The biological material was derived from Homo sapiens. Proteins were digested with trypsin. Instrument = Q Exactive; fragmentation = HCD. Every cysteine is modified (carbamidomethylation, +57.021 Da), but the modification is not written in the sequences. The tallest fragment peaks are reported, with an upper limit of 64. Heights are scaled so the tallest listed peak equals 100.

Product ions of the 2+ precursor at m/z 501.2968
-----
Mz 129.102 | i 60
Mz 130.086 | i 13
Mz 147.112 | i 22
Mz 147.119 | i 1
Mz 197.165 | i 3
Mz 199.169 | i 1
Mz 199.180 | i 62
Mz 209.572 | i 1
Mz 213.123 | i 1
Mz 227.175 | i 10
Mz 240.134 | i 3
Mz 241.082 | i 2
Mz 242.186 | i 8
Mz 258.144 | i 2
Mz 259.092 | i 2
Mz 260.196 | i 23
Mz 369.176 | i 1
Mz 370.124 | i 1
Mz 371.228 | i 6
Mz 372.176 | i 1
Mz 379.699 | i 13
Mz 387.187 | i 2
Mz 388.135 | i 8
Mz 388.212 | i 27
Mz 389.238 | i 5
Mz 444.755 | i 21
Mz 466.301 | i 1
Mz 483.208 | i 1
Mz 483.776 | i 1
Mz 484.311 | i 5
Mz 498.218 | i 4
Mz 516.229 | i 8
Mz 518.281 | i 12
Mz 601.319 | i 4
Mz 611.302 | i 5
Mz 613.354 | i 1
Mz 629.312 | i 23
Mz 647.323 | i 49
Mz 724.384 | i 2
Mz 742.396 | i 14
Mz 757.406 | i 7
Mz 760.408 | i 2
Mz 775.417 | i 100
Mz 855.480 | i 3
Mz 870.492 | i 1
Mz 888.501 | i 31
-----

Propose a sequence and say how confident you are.
1. LLKEEELK | very strong

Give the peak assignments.
129.102 -> y1-H2O | 130.086 -> y1-NH3 | 147.112 -> y1 | 199.180 -> a2 | 227.175 -> b2 | 240.134 -> internal KE-H2O | 241.082 -> internal EE-H2O | 242.186 -> y2-H2O | 258.144 -> internal KE | 259.092 -> internal EE | 260.196 -> y2 | 369.176 -> internal KEE-H2O | 370.124 -> internal EEE-H2O | 371.228 -> y3-H2O | 372.176 -> internal EEL | 379.699 -> y6-NH3++ | 387.187 -> internal KEE | 388.135 -> internal EEE | 388.212 -> y6++ | 389.238 -> y3 | 444.755 -> y7++ | 466.301 -> b4-H2O | 484.311 -> b4 | 516.229 -> internal KEEE | 518.281 -> y4 | 613.354 -> b5 | 629.312 -> y5-H2O | 647.323 -> y5 | 724.384 -> b6-H2O | 742.396 -> b6 | 757.406 -> y6-H2O | 775.417 -> y6 | 855.480 -> b7 | 870.492 -> y7-H2O | 888.501 -> y7